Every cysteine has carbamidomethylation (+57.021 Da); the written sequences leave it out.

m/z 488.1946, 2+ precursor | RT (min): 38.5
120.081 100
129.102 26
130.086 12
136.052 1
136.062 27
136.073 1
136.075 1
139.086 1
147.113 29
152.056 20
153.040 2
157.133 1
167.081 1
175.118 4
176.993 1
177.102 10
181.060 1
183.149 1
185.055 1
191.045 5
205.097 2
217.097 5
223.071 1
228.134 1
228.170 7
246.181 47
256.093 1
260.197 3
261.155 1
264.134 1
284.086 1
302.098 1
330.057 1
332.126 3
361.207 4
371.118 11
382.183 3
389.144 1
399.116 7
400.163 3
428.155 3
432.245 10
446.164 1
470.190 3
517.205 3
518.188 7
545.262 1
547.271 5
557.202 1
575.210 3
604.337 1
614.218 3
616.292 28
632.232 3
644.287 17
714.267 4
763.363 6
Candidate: GGFS[Phospho]DADVK
Posterior probability: 0.99
Other candidates: none found
Modifications: phosphorylation on S4; Chemical formula: C38H59N10O18P; Share of listed intensity explained: 66%; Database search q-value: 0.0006; Species: Mus musculus; Precursor neutral mass: 974.375 Da
Peak labels:
imm F 120.08
y1-H2O 129.10
y1-NH3 130.09
y1 147.11
int. GF-CO 177.10
int. GF 205.10
y2-H2O 228.17
y2 246.18
int. DAD 302.10
y3 361.21
y7-H3PO4(2+) 382.18
y4 432.25
b5-H3PO4 446.16
b6-H3PO4 517.21
y5 547.27
y6-H3PO4 616.29
b7-H3PO4 632.23
y6 714.27
y7-H3PO4 763.36

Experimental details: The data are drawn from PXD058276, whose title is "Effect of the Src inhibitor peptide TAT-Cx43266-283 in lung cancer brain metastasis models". The sample under study is from Mus musculus. The study tests whether the Src inhibitor peptide TAT-Cx43266-283 acts against lung cancer brain metastasis, using cancer stem cells from the murine LLC lung cancer line in vitro and as intracranial implants in immunocompetent mice. Phosphoproteomics of cells or brain tumour tissue was used to find signalling pathways changed by the peptide. Experimental condition: extract: phosphopeptides (titanium dioxide enrichment). The proteins were cleaved with trypsin. Spectra from Q Exactive.